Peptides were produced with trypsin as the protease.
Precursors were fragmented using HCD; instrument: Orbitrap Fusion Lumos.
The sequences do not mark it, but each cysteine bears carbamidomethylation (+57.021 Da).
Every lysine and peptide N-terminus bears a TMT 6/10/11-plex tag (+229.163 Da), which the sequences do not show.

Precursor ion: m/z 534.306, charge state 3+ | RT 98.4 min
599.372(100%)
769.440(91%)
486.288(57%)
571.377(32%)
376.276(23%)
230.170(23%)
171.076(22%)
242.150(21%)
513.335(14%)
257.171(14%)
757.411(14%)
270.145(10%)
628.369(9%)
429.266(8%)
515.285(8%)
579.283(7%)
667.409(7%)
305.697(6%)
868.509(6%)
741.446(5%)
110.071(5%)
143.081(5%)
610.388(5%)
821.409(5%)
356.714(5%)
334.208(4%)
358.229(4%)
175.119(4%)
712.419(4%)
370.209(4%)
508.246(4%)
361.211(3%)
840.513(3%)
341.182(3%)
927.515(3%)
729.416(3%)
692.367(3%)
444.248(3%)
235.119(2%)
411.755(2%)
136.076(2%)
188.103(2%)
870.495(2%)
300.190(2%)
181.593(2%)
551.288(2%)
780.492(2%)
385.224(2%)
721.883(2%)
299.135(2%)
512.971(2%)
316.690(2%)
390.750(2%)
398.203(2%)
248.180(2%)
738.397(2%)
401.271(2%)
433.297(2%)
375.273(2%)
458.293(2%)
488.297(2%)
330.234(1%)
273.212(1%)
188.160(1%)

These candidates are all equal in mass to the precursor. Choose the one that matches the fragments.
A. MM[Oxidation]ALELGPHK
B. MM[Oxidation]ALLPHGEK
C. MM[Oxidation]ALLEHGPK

Best fit: A
Count the b and y ions that match: 14 for A, 5 for B and 7 for C.

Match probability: 0.95
Assigned peaks:
y1: 376.28
y2: 513.34
y2^2: 257.17
y3: 610.39
y3^2: 305.70
y4: 667.41
y4^2: 334.21
y5: 780.49
y5^2: 390.75
b1: 361.21
b2: 508.25
b3: 579.28
b4: 692.37
b5: 821.41
b2-CH4SO: 444.25
b3-CH4SO: 515.29
b4-CH4SO: 628.37
b5-CH4SO: 757.41
b6-CH4SO: 870.50
b7-CH4SO: 927.52
a3: 551.29
p-CH4SO^3: 512.97
imm H: 110.07
intact tag: 230.17